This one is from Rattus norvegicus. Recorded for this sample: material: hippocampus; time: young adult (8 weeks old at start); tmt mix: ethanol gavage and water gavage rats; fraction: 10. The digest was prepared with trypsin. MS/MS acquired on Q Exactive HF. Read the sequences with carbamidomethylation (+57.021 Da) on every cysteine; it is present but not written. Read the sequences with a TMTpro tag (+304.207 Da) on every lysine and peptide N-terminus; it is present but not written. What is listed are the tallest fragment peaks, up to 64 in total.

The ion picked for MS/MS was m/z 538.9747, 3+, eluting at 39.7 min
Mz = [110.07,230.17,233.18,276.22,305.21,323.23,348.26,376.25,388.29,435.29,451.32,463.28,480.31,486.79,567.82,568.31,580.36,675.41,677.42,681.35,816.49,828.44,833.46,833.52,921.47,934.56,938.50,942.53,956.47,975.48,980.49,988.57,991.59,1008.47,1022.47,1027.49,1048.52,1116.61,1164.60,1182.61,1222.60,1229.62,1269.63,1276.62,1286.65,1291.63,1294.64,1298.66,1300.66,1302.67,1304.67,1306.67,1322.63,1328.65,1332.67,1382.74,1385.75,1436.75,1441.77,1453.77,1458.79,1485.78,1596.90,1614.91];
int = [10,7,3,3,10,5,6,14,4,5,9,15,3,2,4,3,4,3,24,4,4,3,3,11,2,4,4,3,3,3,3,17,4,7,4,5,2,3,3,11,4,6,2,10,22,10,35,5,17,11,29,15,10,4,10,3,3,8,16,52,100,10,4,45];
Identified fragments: 451.32 [y1+ +K], 580.36 [y2+ +E], 677.42 [y3+ +P], 833.52 [y4+ +R], 934.56 [y5+ +T], 376.25 [b1+ +A], 463.28 [b2+ +S], 681.35 [b3+ +W[+31.9898]], 938.50 [b5+ +TR], 1164.60 [b7+ +PE], 816.49 [y4-NH3+], 567.82 [y6-H2O++], 568.31 [y6-NH3++], 921.47 [b5-NH3+], 348.26 [a1+], 435.29 [a2+], 1614.91 [p+], 305.21 [tag ion]
Call: ASW[+31.9898]TRPEK
Confidence in the match: 90%
Modifications: dioxidation on W3 | Molecular formula: C59[13C]14H117N15[15N]4O21 | Calculated monoisotopic mass: 1613.9023 Da | Error: +0.0 ppm | Matched intensity: 26% | Cleavages seen: 7 of 7 | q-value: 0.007 | Protein's organism: Rattus norvegicus | Neutral mass: 1613.902 Da